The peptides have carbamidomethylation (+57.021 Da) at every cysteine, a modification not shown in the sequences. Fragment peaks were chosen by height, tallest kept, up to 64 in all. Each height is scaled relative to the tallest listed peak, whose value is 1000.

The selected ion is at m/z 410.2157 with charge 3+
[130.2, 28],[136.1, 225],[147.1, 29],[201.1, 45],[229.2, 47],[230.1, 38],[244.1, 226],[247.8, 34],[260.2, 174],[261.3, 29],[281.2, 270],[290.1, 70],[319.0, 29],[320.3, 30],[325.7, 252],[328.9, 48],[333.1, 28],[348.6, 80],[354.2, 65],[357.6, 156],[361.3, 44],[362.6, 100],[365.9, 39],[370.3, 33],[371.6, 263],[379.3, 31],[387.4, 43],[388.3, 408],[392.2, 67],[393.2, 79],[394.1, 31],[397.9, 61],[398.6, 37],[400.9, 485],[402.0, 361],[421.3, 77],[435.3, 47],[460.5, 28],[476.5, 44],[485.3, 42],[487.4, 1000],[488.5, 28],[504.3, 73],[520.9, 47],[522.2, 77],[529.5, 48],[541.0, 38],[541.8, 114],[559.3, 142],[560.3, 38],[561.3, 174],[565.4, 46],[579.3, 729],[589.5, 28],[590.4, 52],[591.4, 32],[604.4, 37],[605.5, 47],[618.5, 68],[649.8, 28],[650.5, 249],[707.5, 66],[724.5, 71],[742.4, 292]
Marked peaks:
487.4: y4
579.3: b5
388.3: y3
742.4: b6
281.2: b5-H2O++
371.6: b6++
325.7: y5++
650.5: y5
244.1: y4++
136.1: imm Y
561.3: b5-H2O
260.2: y2
541.8: b9++
362.6: b6-H2O++
421.3: b7++
522.2: b4
290.1: b5++
707.5: y6
354.2: y6++
397.9: y7++
435.3: b3
485.3: b8++
370.3: y3-H2O
147.1: y1
488.5: y4 13C
Putative peptide: RYDSGYVQLK, confident, 99%
Modifications: none | Chemical formula: C55H85N15O17 | Monoisotopic mass: 1227.6248 Da | Matched intensity: 65% | Bond coverage: 7 of 9 | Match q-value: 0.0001 | Species: Bacillus subtilis | Precursor neutral mass: 1227.625 Da | Stretches of unproven order: R1-D3

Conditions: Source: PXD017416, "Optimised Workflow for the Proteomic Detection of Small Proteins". The sample was sourced from Bacillus subtilis subsp. subtilis str. 168. Experimental condition: strain: 168 trp+; material: cells; extract: trypsin digest; method: LTQ Orbitrap Elite, CID. Cleaved with trypsin. Peptides were fragmented with CID. Fragment masses are of low resolution, good to about 0.5 m/z.